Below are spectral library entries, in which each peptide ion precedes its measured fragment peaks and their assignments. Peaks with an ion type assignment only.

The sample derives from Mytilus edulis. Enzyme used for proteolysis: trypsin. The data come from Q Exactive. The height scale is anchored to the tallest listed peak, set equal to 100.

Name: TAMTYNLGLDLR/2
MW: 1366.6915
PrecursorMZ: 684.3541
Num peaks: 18
104.053 35 immonium M
136.075 87 immonium Y
145.097 56 a2
155.081 20 b2-H2O
158.092 12 y1-NH3
173.092 50 b2
175.118 38 y1
286.139 6 int GLD
288.202 100 y2
304.132 13 b3
516.312 6 y4
573.334 51 y5
686.414 19 y6
783.435 6 y7-NH3
800.463 50 y7
963.524 68 y8
1064.574 54 y9
1195.613 39 y10
Estimated confidence: confident, 99%

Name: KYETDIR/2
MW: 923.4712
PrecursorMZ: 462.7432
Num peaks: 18
74.061 11 immonium T
84.045 11 immonium E-H2O
84.081 100 immonium K-NH3
86.097 57 immonium L/I
88.040 2 immonium D
101.108 3 a1
102.055 7 immonium E
112.087 3 immonium R-NH3
136.076 40 immonium Y
158.092 3 y1-NH3
175.119 23 y1
271.177 2 y2-NH3
288.203 49 y2
454.233 2 parent-NH3++
504.278 5 y4
633.320 13 y5
637.286 2 b5
796.381 19 y6
Estimated confidence: fairly confident, 95%

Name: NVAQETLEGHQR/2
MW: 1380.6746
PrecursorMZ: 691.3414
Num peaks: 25
101.071 5 immonium Q
102.055 6 immonium E
110.071 21 immonium H
175.118 13 y1
186.123 100 a2
200.103 18 int AQ
214.118 61 b2
258.110 3 int QE
285.155 18 b3
303.178 6 y2
497.258 45 y4
540.264 5 b10++
540.760 12 y9-NH3++
584.785 13 y10++
626.301 33 y5
643.308 4 b6
739.387 23 y6
840.434 53 y7
951.465 6 y8-H2O
969.471 68 y8
1079.504 12 b10
1080.499 20 y9-NH3
1097.534 34 y9
1151.526 5 y10-NH3
1168.571 71 y10
Estimated confidence: confident, 99%

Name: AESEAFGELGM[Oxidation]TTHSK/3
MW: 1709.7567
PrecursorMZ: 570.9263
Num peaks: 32
120.081 49 immonium F
129.102 100 y1-H2O
130.086 27 y1-NH3
147.112 40 y1
173.092 75 a2
201.087 42 b2
234.143 14 y2
270.107 16 b3-H2O
288.119 36 b3
334.139 14 int FGE
353.188 5 y3-H2O
371.200 22 y3
389.182 5 y7++
399.149 9 b4-H2O
445.720 9 y8++
472.255 13 y4
538.749 8 y10++
573.297 22 y5
612.290 9 y11++
647.809 5 y12++
713.354 52 y7-CH4SO
720.326 5 y6
759.348 11 y7-H2O
777.354 51 y7
826.441 25 y8-CH4SO
890.437 39 y8
955.487 5 y9-CH4SO
1012.501 30 y10-CH4SO
1058.485 6 y10-H2O
1076.503 38 y10
1159.571 14 y11-CH4SO
1223.566 9 y11
Estimated confidence: confident, 99%

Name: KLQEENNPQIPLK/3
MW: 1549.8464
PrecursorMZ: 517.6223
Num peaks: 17
129.102 100 y1-H2O
130.086 39 y1-NH3
147.112 59 y1
242.186 7 b2
260.195 16 y2
339.201 20 int PQI
339.713 6 y6-NH3++
348.227 27 y6++
357.248 82 y3
370.243 7 b3
470.331 25 y4
499.293 7 b4
581.362 7 y5-NH3
695.440 49 y6
725.347 8 b6-NH3
839.390 18 b7-NH3
856.414 7 b7
Estimated confidence: confident, 99%